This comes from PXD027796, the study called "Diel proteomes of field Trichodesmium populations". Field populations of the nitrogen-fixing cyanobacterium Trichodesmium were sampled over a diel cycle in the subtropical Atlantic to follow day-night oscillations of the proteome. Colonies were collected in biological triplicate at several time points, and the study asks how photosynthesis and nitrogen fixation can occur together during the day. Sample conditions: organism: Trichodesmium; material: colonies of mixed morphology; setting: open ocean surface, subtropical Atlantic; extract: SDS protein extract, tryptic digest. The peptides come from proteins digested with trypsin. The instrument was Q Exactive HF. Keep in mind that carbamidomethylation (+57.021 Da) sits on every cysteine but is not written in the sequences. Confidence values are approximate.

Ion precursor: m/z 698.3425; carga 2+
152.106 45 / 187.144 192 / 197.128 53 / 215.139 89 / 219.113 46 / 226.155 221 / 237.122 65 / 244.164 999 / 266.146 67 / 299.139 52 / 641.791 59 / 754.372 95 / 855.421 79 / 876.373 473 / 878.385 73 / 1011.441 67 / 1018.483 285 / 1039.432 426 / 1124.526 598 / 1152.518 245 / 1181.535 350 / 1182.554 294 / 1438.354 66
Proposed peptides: {"LTYYTPDYIPK, carrying a sodium ion in place of a proton (+21.982 Da) at an undetermined site": "90%"}
Measured neutral mass: 1394.670 Da
Ions assigned: a2 187.144, b2-18 197.128, b2 215.139, y2-18 226.155, y2 244.164, y10^2+ 641.791, y6 754.372, y7 855.421, b7 876.373, a8 1011.441, y8 1018.483, b8 1039.432, a9 1124.526, b9 1152.518, y9 1181.535